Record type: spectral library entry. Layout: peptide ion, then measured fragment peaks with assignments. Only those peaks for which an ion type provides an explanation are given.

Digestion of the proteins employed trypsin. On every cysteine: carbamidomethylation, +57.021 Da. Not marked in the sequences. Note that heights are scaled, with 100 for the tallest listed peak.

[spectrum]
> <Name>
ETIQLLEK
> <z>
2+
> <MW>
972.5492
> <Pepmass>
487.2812
258.145 100 <y2-H2O>, 613.353 98 <y5-NH3>, 389.239 88 <y3>, 276.157 63 <y2>, 355.233 60 <internal IQL>, 502.318 47 <y4>, 147.114 42 <y1>, 130.088 37 <y1-NH3>,
630.375 34 <y5>, 213.087 31 <b2-H2O>, 612.379 31 <y5-H2O>, 743.458 25 <y6>, 454.221 21 <b4-H2O>, 203.104 18 <a2>, 326.163 17 <b3-H2O>, 484.301 10 <y4-H2O>
Posterior probability: 99%

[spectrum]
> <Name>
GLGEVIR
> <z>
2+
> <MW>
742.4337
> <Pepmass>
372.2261
573.334 100 <y5>, 387.272 19 <y3>, 175.122 17 <y1>, 271.181 15 <y2-NH3>, 286.141 11 <internal GEV>, 288.203 6 <y2>, 516.317 4 <y4>, 556.312 4 <y5-NH3>,
213.162 4 <internal VI>, 370.240 3 <y3-NH3>, 363.220 3 <parent-H2O^2+>, 498.295 2 <y4-H2O>, 339.170 1 <b4-H2O>
Posterior probability: 99%